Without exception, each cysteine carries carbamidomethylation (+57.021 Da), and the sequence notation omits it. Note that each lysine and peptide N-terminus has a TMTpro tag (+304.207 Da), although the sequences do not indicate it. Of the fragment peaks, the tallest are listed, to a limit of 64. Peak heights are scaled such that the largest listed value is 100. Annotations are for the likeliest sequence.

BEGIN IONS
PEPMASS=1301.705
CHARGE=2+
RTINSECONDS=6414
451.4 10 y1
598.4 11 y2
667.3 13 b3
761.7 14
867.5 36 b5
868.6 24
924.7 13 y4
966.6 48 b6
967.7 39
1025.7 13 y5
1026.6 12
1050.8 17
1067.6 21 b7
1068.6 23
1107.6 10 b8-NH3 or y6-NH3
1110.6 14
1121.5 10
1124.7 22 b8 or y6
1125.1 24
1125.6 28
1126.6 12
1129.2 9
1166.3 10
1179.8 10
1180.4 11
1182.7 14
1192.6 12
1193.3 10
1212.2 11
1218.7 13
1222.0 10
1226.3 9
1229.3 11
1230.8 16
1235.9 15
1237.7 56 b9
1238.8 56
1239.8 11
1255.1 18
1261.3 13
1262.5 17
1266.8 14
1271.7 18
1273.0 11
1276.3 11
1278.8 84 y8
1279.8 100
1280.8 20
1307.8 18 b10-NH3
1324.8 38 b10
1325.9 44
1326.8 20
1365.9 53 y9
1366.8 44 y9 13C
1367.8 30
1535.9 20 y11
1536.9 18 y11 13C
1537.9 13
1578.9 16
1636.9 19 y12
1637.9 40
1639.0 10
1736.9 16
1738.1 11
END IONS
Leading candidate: NTFAEVTGLSPGVTYYFK - secure, 99%
Calculated monoisotopic mass: 2601.3976 Da | Matched intensity: 39% | Cleavages seen: 10 of 17 | Source protein: Fibronectin (FN1, P02751) | Protein positions: 959-976 | Organism: Homo sapiens | Order taken from the database: N1-F3, A4-E5, G8-L9, P11-V13

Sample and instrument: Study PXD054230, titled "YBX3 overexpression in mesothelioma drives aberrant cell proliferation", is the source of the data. The sample under study is from Homo sapiens. The sample: material: cultured cells; extract: OOPS interface (RNA-bound proteins); mixed conditions: mesothelioma patient-derived cell lines 7T, 8T, 13T and healthy primary control cells. The digest was prepared with trypsin. Precursors were fragmented using CID; instrument: Orbitrap Fusion Lumos. Expect fragment mass errors of up to 0.5 m/z.